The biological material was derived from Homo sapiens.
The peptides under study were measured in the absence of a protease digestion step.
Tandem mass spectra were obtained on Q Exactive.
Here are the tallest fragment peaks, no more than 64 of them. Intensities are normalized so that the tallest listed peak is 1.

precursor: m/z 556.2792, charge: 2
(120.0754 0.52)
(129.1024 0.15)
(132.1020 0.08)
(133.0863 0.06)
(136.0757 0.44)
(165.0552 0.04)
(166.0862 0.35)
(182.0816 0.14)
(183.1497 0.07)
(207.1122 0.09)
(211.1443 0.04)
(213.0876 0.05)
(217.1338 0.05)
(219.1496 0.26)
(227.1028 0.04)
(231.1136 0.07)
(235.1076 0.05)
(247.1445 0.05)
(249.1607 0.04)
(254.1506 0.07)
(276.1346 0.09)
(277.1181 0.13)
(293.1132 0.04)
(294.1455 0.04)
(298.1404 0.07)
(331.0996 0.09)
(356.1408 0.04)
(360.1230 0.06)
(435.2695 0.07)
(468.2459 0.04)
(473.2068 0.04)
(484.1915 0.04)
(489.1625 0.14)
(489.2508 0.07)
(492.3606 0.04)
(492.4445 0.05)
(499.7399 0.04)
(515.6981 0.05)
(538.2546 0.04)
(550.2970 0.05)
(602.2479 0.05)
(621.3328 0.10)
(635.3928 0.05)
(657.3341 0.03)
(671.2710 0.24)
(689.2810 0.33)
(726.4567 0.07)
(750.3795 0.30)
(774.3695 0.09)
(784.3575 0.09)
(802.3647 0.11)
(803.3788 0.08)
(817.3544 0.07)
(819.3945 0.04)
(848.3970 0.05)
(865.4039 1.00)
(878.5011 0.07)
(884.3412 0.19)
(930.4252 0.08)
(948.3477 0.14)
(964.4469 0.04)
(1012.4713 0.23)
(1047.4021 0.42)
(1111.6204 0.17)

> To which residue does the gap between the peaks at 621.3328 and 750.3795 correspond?
The interval measures 129.0467 and matches glutamate (E), residue mass 129.0426.

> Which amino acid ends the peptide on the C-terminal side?
F, that is, phenylalanine.

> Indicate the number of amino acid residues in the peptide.
A total of 9 residues.

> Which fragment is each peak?
166.0862  y1
435.2695  y3
550.2970  y4
621.3328  y5
750.3795  y6
865.4039  y7
1012.4713  y8
247.1445  b2
473.2068  b4-H2O
219.1496  a2

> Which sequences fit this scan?
VFDEADRLF
Confidence: very strong, 99%
Runners-up: none close

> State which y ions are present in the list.
y1, y3, y4, y5, y6, y7 and y8.

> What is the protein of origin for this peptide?
ATP-dependent RNA helicase DDX54 (DDX54, Q8TDD1), residues 245 to 253.

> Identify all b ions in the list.
b2.